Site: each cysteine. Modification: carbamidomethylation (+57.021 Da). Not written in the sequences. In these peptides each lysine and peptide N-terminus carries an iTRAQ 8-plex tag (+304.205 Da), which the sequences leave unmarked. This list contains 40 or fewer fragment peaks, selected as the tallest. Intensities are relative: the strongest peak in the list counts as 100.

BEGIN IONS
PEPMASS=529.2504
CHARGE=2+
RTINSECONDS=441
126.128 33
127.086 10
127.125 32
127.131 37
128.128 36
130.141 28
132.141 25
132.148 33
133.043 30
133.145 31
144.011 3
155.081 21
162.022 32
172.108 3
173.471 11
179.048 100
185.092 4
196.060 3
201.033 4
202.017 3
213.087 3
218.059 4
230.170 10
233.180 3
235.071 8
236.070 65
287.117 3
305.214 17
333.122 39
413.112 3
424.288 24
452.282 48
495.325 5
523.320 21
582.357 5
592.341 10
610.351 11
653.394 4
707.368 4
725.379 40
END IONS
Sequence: FASDPGC
P(correct): 99%
Competing matches: -
Chemical formula: C38[13C]7H68N11[15N]O15S; Theoretical neutral mass: 1056.4853 Da; Precursor mass error: +0.9 ppm; Explained intensity: 57%; Bond coverage: 6 of 6; Source protein: Peroxiredoxin AHP1 (AHP1, P38013); Organism: Saccharomyces cerevisiae; Specificity: one end was not made by the enzyme; Order taken from the database: none
Fragment assignments: 127.09 = int(PG-CO), 133.04 = immonium C(cam), 155.08 = int(PG), 179.05 = y1, 185.09 = int(DP-CO), 213.09 = int(DP), 218.06 = y2-H2O, 236.07 = y2, 305.21 = cleaved tag, 333.12 = y3, 424.29 = a1, 452.28 = b1, 495.33 = a2, 523.32 = b2, 582.36 = a3, 592.34 = b3-H2O, 610.35 = b3, 707.37 = b4-H2O, 725.38 = b4

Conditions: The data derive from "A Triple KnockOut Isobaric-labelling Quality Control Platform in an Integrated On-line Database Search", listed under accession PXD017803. Organism of origin: Saccharomyces cerevisiae. Protease: trypsin. Ion dissociation was performed by HCD.